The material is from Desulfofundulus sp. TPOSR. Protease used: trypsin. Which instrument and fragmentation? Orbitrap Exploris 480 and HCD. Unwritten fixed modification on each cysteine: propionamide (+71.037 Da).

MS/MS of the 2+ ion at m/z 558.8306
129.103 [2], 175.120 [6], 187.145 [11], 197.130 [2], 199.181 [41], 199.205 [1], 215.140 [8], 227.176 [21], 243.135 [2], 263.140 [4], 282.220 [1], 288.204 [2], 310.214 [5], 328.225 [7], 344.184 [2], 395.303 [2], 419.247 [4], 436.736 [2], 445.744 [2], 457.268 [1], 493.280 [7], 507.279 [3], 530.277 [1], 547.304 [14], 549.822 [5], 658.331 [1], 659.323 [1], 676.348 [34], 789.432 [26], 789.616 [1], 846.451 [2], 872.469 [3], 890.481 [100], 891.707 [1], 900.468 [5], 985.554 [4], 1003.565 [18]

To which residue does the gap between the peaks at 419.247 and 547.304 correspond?
The spacing comes out at 128.057. That corresponds to glutamine (Q), residue mass 128.059.

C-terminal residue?
It is arginine (R).

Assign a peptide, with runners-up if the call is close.
ILTLEQMLR, 99%

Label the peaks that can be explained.
mz,ion
175.12,y1
187.15,int(LT-CO)
197.13,int(LT-H2O)
199.18,a2
215.14,int(LT)
227.18,b2
243.14,int(LE)
288.20,y2
310.21,b3-H2O
328.23,b3
344.18,int(TLE)
419.25,y3
436.74,y7-H2O^2+
445.74,y7^2+
457.27,int(LTLE)
493.28,y8-H2O^2+
530.28,y4-NH3
547.30,y4
549.82,parent-H2O^2+
658.33,y5-H2O
659.32,y5-NH3
676.35,y5
789.43,y6
872.47,y7-H2O
890.48,y7
985.55,y8-H2O
1003.57,y8

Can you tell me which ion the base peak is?
Ion y7 is the peak at m/z 890.481: the last 7 residues (TLEQMLR), charge 1+.

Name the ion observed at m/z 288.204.
It is y2 at m/z 288.204: the last 2 residues (LR), charge 1+.

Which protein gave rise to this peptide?
Transcription elongation factor GreA (greA, A0A6N7IR45, Desulfofundulus thermobenzoicus), residues 64 to 72 (other genes whose proteins hold it: 1).

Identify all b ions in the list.
b2 and b3.